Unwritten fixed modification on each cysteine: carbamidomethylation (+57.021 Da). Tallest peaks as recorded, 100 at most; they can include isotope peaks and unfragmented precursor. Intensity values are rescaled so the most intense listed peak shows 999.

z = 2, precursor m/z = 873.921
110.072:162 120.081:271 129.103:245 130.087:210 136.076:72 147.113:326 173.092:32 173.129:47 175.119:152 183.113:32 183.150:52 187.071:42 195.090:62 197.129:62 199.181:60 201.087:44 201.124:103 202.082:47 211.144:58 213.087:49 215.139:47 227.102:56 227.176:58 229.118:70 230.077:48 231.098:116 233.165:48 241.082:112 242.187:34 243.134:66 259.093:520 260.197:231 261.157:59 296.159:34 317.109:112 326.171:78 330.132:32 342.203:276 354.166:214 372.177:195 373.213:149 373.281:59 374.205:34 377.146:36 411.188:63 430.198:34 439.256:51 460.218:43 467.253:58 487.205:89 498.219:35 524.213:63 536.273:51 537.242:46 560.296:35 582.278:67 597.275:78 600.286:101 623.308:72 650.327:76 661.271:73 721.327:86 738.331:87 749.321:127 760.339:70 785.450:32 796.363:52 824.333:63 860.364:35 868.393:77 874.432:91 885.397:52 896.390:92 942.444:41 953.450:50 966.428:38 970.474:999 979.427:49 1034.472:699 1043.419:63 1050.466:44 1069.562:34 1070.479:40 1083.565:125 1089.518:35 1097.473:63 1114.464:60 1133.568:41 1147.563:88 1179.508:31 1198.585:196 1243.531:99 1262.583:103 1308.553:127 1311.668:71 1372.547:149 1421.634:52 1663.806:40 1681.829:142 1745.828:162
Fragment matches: {"110.072": "imm H", "136.076": "imm Y", "175.119": "y1", "231.098": "a2", "241.082": "b2-H2O", "259.093": "b2", "326.171": "int DIP", "342.203": "int LLD", "354.166": "b3-H2O", "372.177": "b3", "374.205": "int PLY", "439.256": "int LDIP", "460.218": "y4-CH4SO", "467.253": "b4-H2O", "524.213": "y4", "582.278": "b5-H2O", "597.275": "y5-CH4SO", "600.286": "b5", "661.271": "y5", "760.339": "y6-CH4SO", "824.333": "y6", "970.474": "y8-CH4SO", "1034.472": "y8", "1083.565": "y9-CH4SO", "1147.563": "y9", "1198.585": "y10-CH4SO", "1262.583": "y10", "1311.668": "y11-CH4SO"}
Peptide: EELLDIPLYHSM[+15.9949]DR
Assignment confidence: confident
Molecular formula: C76H119N19O26S | Intensity explained: 47% | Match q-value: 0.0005

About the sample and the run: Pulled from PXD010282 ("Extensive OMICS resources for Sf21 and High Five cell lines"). The study covers Spodoptera frugiperda and Trichoplusia ni. Experimental condition: strain: Sf21; material: cells; extract: tryptic peptides, high pH reversed-phase prefractionated; method: MaxQuant Andromeda peak list, HCD FTMS. Protease used: trypsin. The software merged each recognised isotope cluster into one peak at charge 1.